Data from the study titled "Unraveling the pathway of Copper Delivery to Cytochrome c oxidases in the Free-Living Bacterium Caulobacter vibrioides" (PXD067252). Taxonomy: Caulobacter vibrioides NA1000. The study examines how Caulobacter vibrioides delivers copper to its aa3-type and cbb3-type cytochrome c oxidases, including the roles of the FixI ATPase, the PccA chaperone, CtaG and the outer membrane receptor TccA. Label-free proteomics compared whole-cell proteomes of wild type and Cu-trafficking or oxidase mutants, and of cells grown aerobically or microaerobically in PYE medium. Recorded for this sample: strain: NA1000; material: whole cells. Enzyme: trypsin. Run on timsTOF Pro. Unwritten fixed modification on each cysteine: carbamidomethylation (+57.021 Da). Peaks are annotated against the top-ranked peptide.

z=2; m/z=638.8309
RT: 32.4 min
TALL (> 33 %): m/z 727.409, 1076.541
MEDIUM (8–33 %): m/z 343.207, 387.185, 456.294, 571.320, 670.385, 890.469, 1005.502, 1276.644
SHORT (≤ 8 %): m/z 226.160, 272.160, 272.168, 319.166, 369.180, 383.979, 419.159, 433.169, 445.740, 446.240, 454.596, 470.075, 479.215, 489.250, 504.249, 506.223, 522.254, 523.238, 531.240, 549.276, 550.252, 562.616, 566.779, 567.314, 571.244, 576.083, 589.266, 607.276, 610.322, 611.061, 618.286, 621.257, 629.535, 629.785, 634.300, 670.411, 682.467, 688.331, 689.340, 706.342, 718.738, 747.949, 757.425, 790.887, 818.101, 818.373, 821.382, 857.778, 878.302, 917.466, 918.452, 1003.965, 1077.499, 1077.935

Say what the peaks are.
272.168 -> y2 +PR; 343.207 -> y3 +A; 456.294 -> y4 +I; 571.320 -> y5 +D; 670.385 -> y6 +V; 727.409 -> y7 +G; 890.469 -> y8 +Y; 445.740 -> y8++; 1076.541 -> y10 +AD; 272.160 -> b3 +TVA; 387.185 -> b4 +D; 550.252 -> b5 +Y; 607.276 -> b6 +G; 706.342 -> b7 +V; 821.382 -> b8 +D; 1005.502 -> b10 +IA; 369.180 -> b4-H2O; 589.266 -> b6-H2O; 688.331 -> b7-H2O; 522.254 -> a5; 1276.644 -> prec

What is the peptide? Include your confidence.
#1 TVADYGVDIAPR [99%]

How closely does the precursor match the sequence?
Theoretical m/z = 638.8302, thus error = +1.0 ppm.

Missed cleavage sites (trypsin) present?
None.

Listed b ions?
b3, b4, b5, b6, b7, b8 and b10.